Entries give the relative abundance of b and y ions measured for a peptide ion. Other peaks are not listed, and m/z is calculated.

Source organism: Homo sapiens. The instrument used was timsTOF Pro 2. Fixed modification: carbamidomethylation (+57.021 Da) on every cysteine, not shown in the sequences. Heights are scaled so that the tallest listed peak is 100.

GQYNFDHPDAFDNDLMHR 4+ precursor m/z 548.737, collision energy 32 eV
1330.584(15.84) = y11
1233.532(15.84) = y10
922.394(19.71) = y15²⁺
900.399(44.36) = y7
785.372(19.71) = y6
734.325(39.09) = y12²⁺
725.289(15.84) = b6
671.329(22.53) = y5
665.796(24.65) = y11²⁺
556.302(22.18) = y4
480.204(16.20) = b8²⁺
443.218(100.00) = y3
312.178(40.84) = y2

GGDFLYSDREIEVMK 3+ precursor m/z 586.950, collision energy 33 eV
1106.551(27.03) = y9
904.492(23.78) = y7
822.901(37.84) = y13²⁺
765.387(35.67) = y12²⁺
691.853(33.52) = y11²⁺
635.311(100.00) = y10²⁺
553.779(36.77) = y9²⁺
490.230(20.00) = b5
377.222(46.48) = y3
377.146(38.92) = b4
278.153(60.01) = y2
230.077(46.48) = b3

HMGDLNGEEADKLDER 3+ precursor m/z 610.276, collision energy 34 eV
1161.538(48.34) = y10
983.389(67.04) = b9
975.474(54.93) = y8
854.346(45.04) = b8
846.432(89.01) = y7
846.381(85.69) = y15²⁺
780.860(46.14) = y14²⁺
775.394(52.73) = y6
763.333(70.31) = b14²⁺
752.350(71.44) = y13²⁺
725.304(36.25) = b7
668.282(96.68) = b6
660.367(82.42) = y5
638.294(79.10) = y11²⁺
581.273(65.92) = y10²⁺
554.239(41.75) = b5
532.273(50.54) = y4
527.717(91.21) = b10²⁺
488.241(92.29) = y8²⁺
441.155(54.93) = b4
423.719(70.31) = y7²⁺
419.188(86.82) = y3
334.645(91.21) = b6²⁺
304.162(100.00) = y2
269.107(64.84) = b2

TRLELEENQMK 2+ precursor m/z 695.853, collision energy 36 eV
1244.594(46.92) = b10
1133.551(59.28) = y9
1113.553(56.79) = b9
1020.467(12.35) = y8
985.495(51.86) = b8
891.424(72.85) = y7
871.452(43.21) = b7
778.340(59.28) = y6
742.409(69.14) = b6
649.297(79.00) = y5
613.367(71.58) = b5
520.255(80.22) = y4
500.283(98.78) = b4
406.212(66.65) = y3
278.153(100.00) = y2

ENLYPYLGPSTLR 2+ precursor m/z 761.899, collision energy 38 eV
1279.704(20.10) = y11
1166.620(28.81) = y10
1003.557(100.00) = y9
906.504(20.10) = y8
743.441(41.31) = y7
630.357(88.57) = y6
573.336(29.35) = y5
520.240(23.36) = b4
357.177(29.35) = b3
244.093(95.12) = b2

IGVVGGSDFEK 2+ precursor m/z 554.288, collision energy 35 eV
994.484(34.52) = y10
937.463(23.13) = y9
838.394(79.20) = y8
739.326(100.00) = y7
682.304(23.93) = y6
625.283(13.33) = y5
570.325(29.42) = b7
538.251(22.74) = y4
423.224(33.33) = y3
270.181(23.13) = b3

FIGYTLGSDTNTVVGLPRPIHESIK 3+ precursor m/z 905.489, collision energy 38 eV
1228.134(46.00) = b23²⁺
1199.142(77.00) = y22²⁺
1117.611(83.01) = y21²⁺
1010.545(100.00) = y19²⁺
982.034(28.00) = y18²⁺
938.518(52.00) = y17²⁺
881.005(20.00) = y16²⁺
582.292(77.00) = b5
481.245(46.00) = b4

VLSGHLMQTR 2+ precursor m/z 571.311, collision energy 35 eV
1042.546(20.61) = y9
929.462(100.00) = y8
842.430(36.96) = y7
785.409(22.42) = y6
648.350(30.30) = y5
535.266(52.10) = y4
404.225(26.05) = y3

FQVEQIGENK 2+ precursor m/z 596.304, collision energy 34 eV
1044.532(42.16) = y9
916.473(68.60) = y8
817.405(49.02) = y7
802.409(8.83) = b7
688.362(44.12) = y6
560.304(48.05) = y5
447.220(100.00) = y4
390.198(51.95) = y3
375.203(10.78) = b3
276.134(56.88) = b2
261.156(90.19) = y2

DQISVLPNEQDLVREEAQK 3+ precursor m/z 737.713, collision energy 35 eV
1555.771(24.18) = y13
1215.633(11.77) = y10
984.523(56.88) = y17²⁺
972.547(8.50) = y8
927.981(27.44) = y16²⁺
884.465(49.68) = y15²⁺
859.463(6.54) = y7
834.931(50.34) = y14²⁺
778.389(100.00) = y13²⁺
760.395(18.30) = y6
753.414(27.44) = b7
729.863(52.29) = y12²⁺
608.320(51.61) = y10²⁺
543.277(42.48) = b5
475.251(53.61) = y4
444.209(56.20) = b4
357.177(57.52) = b3
346.208(44.43) = y3
244.093(51.61) = b2

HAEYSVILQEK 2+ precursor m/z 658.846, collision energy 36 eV
1179.626(9.80) = y10
1108.589(63.72) = y9
1041.536(65.67) = b9
979.546(100.00) = y8
913.478(23.54) = b8
816.483(57.86) = y7
800.394(29.42) = b7
729.451(36.28) = y6
687.310(18.63) = b6
630.382(45.09) = y5
588.241(42.16) = b5
517.298(43.14) = y4
404.214(93.12) = y3
209.103(9.80) = b2

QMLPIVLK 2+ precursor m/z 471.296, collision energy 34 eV
682.486(100.00) = y6
569.402(82.76) = y5
359.265(45.97) = y3
260.197(97.71) = y2
260.106(73.58) = b2